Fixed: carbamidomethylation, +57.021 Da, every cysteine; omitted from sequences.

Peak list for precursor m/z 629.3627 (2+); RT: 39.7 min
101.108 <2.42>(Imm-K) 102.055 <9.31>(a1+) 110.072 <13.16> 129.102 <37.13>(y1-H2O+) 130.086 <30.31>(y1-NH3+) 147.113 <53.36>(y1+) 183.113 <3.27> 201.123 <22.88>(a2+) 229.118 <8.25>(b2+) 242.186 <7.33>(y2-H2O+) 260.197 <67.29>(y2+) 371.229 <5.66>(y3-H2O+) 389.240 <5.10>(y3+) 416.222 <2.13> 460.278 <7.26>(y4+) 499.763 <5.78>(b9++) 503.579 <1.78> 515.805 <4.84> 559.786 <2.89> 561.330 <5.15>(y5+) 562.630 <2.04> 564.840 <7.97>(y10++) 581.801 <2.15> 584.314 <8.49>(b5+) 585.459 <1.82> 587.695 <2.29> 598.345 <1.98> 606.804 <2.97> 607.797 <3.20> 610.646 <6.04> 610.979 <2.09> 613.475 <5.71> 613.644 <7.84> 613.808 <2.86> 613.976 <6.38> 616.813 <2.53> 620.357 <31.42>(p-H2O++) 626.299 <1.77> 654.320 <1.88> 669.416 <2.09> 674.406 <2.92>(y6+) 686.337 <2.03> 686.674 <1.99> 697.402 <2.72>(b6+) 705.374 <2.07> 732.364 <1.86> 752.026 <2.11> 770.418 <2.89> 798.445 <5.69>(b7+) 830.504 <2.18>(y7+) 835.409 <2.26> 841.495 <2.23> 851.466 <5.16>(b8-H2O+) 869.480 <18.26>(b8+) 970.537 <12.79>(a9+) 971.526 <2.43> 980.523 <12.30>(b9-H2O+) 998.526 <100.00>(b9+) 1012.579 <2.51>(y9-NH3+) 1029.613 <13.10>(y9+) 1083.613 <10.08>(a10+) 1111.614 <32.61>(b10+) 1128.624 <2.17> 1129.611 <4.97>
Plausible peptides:
1) EVAQRITAELK [99%]
Modified residues: none; Bond coverage: 9 of 10; Precursor neutral mass: 1256.711 Da; Stretches of unproven order: A3-Q4

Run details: Organism: Homo sapiens. The sample: strain: U2OS; extract: His10-SUMO-2 conjugate purification (denaturing). The proteins were cleaved with trypsin. Precursors were fragmented using HCD.